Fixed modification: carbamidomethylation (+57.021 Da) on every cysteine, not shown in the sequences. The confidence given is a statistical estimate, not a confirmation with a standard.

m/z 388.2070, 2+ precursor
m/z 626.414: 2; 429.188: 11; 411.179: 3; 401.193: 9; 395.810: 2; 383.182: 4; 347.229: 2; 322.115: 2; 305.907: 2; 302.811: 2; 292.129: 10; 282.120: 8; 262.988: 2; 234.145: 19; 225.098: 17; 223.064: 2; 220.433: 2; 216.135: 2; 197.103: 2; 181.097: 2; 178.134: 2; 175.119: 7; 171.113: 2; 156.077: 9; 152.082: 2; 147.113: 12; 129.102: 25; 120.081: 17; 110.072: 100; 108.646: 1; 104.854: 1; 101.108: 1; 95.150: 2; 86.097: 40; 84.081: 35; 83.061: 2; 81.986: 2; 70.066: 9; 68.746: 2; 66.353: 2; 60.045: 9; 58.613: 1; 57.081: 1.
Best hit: HSGFISK
Match confidence: 95%
Modifications: none
Calculated monoisotopic mass: 774.4024 Da
Bonds covered: 5 of 6
Protein: Nucleolar protein 56 (NOP56, Q12460)
Residues: 360-366
Fragment assignments:
m/z 626.414: 2 none; 429.188: 11 b4; 411.179: 3 b4-H2O; 401.193: 9 a4; 395.810: 2 none; 383.182: 4 none; 347.229: 2 y3; 322.115: 2 none; 305.907: 2 none; 302.811: 2 none; 292.129: 10 SGF internal; 282.120: 8 b3; 262.988: 2 none; 234.145: 19 y2; 225.098: 17 b2; 223.064: 2 none; 220.433: 2 none; 216.135: 2 y2-H2O; 197.103: 2 a2; 181.097: 2 none; 178.134: 2 none; 175.119: 7 none; 171.113: 2 none; 156.077: 9 none; 152.082: 2 none; 147.113: 12 y1; 129.102: 25 y1-H2O; 120.081: 17 imm F; 110.072: 100 imm H; 108.646: 1 none; 104.854: 1 none; 101.108: 1 imm K; 95.150: 2 none; 86.097: 40 imm L/I; 84.081: 35 imm K-NH3; 83.061: 2 none; 81.986: 2 none; 70.066: 9 none; 68.746: 2 none; 66.353: 2 none; 60.045: 9 imm S; 58.613: 1 none; 57.081: 1 none.

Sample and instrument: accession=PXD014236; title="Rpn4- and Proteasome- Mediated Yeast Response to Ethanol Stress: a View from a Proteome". Biological source: Saccharomyces cerevisiae. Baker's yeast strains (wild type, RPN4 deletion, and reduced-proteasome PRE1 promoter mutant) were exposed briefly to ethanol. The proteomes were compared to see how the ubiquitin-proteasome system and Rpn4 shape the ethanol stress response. Cells lysed by sonication in ProteaseMAX, reduced, alkylated, trypsin digested, desalted on Oasis HLB. Nano LC C18 (120 min gradient) on Q Exactive HF, DDA top 15. The sample: medium: YPD. The peptides result from digestion with trypsin. MS/MS acquired on Q Exactive HF.